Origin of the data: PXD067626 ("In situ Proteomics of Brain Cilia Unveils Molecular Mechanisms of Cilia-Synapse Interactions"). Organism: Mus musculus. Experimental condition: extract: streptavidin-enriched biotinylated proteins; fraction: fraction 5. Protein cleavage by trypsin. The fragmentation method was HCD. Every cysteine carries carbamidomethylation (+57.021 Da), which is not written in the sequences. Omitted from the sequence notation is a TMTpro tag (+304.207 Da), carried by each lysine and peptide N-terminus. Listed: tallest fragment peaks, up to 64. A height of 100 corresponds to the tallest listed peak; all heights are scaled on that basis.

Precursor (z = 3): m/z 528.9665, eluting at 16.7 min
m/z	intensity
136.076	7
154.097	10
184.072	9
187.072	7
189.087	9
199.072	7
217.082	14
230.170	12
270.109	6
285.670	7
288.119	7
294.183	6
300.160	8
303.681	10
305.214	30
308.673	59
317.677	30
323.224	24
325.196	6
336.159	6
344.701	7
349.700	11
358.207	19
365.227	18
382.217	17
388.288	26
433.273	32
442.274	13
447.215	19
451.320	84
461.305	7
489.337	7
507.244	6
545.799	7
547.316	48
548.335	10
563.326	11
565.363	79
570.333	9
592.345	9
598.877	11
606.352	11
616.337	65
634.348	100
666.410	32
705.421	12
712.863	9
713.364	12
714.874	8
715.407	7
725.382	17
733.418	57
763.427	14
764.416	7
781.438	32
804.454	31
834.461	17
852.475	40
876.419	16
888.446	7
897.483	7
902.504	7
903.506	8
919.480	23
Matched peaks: 451.320 -> y1 +K; 565.363 -> y2 +N; 666.410 -> y3 +T; 781.438 -> y4 +D; 852.475 -> y5 +A; 433.273 -> b1 +Q; 547.316 -> b2 +N; 634.348 -> b3 +S; 733.418 -> b4 +V; 804.454 -> b5 +A; 919.480 -> b6 +D; 548.335 -> y2-NH3; 325.196 -> y3-NH3^2; 763.427 -> y4-H2O; 764.416 -> y4-NH3; 382.217 -> y4-H2O^2; 834.461 -> y5-H2O; 616.337 -> b3-H2O; 715.407 -> b4-H2O; 606.352 -> a3; 705.421 -> a4; 187.072 -> int(AD); 189.087 -> int(DT-CO); 199.072 -> int(DT-H2O); 217.082 -> int(DT); 270.109 -> int(ADT-H2O); 288.119 -> int(ADT); 305.214 -> cleaved tag
Call: QNSVADTNK
Reliability: 0.99
Next best: n/a
Mods: only the fixed ones
Chemical formula: C54[13C]14H115N15[15N]4O23
Calculated mass: 1583.8764 Da
Precursor error: +0.8 ppm
Matched intensity: 64%
Backbone bonds with an ion: 8 of 8
Protein: Phosphatidylinositol-3-phosphate phosphatase MTMR1 (Mtmr1, Q9Z2C4)
Protein positions: 348-356
Residues the ladder does not order: none